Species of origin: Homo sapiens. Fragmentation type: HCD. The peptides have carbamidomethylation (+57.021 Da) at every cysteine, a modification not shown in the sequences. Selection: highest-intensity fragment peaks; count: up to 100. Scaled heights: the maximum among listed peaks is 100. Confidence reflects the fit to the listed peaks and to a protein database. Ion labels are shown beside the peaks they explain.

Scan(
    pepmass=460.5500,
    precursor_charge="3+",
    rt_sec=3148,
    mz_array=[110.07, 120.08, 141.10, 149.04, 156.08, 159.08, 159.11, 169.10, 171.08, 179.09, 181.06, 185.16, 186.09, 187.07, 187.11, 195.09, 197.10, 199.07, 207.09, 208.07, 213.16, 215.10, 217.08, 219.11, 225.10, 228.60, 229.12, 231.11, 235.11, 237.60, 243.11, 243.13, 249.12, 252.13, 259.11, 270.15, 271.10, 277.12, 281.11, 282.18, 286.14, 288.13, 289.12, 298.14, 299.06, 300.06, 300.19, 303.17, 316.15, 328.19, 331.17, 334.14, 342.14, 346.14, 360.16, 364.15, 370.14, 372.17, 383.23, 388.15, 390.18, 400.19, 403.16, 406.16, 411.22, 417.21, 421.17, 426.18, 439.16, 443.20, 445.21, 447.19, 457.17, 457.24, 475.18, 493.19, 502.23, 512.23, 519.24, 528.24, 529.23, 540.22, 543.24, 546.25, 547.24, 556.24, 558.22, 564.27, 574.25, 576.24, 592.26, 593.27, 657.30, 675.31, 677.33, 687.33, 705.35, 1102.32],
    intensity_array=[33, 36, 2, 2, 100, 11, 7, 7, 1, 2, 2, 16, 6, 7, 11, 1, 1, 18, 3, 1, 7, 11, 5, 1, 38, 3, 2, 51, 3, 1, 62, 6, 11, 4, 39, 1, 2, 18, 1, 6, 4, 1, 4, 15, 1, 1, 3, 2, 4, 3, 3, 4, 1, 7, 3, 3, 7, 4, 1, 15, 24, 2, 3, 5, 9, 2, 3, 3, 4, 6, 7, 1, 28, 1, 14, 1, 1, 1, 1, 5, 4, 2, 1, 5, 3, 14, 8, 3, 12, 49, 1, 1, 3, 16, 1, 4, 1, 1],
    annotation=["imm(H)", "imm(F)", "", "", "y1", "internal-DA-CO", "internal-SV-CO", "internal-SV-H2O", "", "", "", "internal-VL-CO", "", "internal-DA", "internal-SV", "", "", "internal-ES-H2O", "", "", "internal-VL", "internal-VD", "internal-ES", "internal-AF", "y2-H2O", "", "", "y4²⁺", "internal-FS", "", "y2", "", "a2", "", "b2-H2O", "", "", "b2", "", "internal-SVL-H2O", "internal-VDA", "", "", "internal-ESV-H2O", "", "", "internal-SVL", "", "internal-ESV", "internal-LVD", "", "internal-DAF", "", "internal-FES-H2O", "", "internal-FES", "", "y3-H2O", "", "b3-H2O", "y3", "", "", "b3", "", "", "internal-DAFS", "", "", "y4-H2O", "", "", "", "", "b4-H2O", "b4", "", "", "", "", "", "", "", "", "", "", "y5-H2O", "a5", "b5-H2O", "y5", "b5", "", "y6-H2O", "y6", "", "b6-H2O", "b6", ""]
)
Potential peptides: {"EFESVLVDAFSH": 0.90}
Modifications: none | Molecular formula: C63H90N14O21 | Monoisotopic mass: 1378.6405 Da | Share of listed intensity explained: 81% | Organism: Homo sapiens | Observed mass: 1378.628 Da